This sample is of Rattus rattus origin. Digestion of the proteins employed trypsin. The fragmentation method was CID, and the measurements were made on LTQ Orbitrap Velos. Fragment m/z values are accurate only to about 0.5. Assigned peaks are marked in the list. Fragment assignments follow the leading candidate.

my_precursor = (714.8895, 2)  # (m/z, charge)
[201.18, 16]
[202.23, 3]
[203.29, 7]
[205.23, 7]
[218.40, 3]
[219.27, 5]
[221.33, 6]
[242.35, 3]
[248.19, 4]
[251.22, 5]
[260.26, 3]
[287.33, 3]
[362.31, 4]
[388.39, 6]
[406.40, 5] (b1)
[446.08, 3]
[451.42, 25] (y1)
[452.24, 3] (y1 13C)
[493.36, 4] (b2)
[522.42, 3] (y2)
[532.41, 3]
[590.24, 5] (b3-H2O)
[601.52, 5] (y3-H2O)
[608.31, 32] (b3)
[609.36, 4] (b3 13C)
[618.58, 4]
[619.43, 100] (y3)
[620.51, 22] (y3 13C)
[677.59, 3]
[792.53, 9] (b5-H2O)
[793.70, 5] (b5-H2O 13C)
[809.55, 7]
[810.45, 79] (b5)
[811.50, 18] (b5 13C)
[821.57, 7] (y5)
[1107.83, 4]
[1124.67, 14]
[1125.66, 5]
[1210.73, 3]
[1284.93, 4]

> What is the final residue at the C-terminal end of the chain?
Lysine (K)

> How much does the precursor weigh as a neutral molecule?
(m/z − 1.00728) × 2 = 1427.764 Da.

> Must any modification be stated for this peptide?
Yes: an iTRAQ 8-plex tag on the N-terminus and an iTRAQ 8-plex tag on K8.

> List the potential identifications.
1. (itraq8)-TSDSDPAK(itraq8) (confidence 0.99)

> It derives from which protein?
Small ribosomal subunit protein mS29 (Dap3, A0A0G2K264, Rattus norvegicus), residues 49 to 56.

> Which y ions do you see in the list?
y1, y2, y3 and y5.